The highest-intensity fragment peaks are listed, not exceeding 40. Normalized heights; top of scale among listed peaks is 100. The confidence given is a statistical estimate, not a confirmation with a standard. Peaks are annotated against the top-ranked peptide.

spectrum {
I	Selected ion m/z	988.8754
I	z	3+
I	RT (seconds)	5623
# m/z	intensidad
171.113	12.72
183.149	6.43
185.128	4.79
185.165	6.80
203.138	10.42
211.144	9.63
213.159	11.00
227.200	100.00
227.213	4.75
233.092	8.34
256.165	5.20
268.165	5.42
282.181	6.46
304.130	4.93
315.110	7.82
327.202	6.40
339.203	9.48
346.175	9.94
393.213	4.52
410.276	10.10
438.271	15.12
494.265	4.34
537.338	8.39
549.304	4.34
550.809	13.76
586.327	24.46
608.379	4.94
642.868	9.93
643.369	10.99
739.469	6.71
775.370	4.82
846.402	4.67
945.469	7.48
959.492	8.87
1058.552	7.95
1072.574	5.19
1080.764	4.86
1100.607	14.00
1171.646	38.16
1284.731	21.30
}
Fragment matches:
203.138 y2 +AL
739.469 y8
213.159 b2 +IV
1100.607 b12
1171.646 b13 +A
1284.731 b14 +L
185.128 y2-H2O
185.165 a2
256.165 internal-ALA
282.181 internal-PLA
327.202 internal-VLGG
339.203 internal-QPL
438.271 internal-PLAGV
537.338 internal-PLAGVV
Peptide call: IVLGGFSQGGALALYSALTYDQPLAGVVAL
Probability correct: 60%
Runners-up: none of these - 40%

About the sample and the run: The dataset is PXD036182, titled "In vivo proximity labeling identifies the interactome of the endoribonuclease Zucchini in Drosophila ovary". Species: Drosophila melanogaster. Conditions of this sample: material: ovary; extract: streptavidin-enriched biotinylated peptides. Peptides were produced with trypsin as the protease. The spectra come from Orbitrap Eclipse, and fragmentation was by HCD.